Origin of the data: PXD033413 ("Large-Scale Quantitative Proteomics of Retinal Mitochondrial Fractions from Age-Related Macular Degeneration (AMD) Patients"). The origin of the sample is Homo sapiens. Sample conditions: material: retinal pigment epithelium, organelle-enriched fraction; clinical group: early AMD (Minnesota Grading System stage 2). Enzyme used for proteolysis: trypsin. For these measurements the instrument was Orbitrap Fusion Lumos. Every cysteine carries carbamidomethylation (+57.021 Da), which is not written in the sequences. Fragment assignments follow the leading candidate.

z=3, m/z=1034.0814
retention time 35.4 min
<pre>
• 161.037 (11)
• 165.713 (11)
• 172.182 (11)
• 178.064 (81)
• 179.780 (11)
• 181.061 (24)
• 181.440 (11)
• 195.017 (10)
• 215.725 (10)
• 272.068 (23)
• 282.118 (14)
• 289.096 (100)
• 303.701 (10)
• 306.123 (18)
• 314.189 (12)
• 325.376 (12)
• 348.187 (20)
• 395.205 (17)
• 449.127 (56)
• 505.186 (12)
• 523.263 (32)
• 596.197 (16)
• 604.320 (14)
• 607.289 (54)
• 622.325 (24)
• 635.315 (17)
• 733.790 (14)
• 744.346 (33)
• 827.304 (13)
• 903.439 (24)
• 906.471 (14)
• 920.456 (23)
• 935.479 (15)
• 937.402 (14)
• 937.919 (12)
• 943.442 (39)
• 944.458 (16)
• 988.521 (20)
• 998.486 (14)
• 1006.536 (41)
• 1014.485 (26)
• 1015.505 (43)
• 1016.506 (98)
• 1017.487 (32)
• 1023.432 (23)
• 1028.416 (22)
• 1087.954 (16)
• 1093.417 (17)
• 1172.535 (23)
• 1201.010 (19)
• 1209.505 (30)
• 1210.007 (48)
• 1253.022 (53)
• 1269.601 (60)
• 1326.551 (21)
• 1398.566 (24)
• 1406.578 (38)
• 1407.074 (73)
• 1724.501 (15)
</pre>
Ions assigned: 348.187 (y3 +NSK), 607.289 (y5 +CV), 744.346 (y6 +H), 943.442 (y8 +AQ), 1014.485 (y9 +A), 1172.535 (y11 +SA), 1269.601 (y12 +P), 635.315 (y12^2+), 937.402 (y16^2+), 1023.432 (y18^2+ +GD), 1087.954 (y19^2+ +E), 1209.505 (y21^2+ +GW), 1253.022 (y22^2+ +S), 1326.551 (y23^2+ +F), 1406.578 (y24^2+ +C), 289.096 (b2 +CQ), 449.127 (b3 +C), 596.197 (b4 +F), 1201.010 (y21-17^2+), 272.068 (b2-17), 827.304 (b13-18^2+), 1028.416 (prec-17^3+), 1210.007 (y21^2+ 13C), 1407.074 (y24^2+ 13C)
Suggested sequence: CQCFSGWEGDRCQCPSAAAQHCVNSK (99%)
PTMs: only the fixed ones
Chemical formula: C123H186N42O43S5
Monoisotopic mass: 3099.2262 Da
Mass error: -1.3 ppm
Share of listed intensity explained: 52%
Bonds covered: 14 of 25
From protein: Integrin beta-8 (ITGB8, P26012)
Residues: 572-597
Organism: Homo sapiens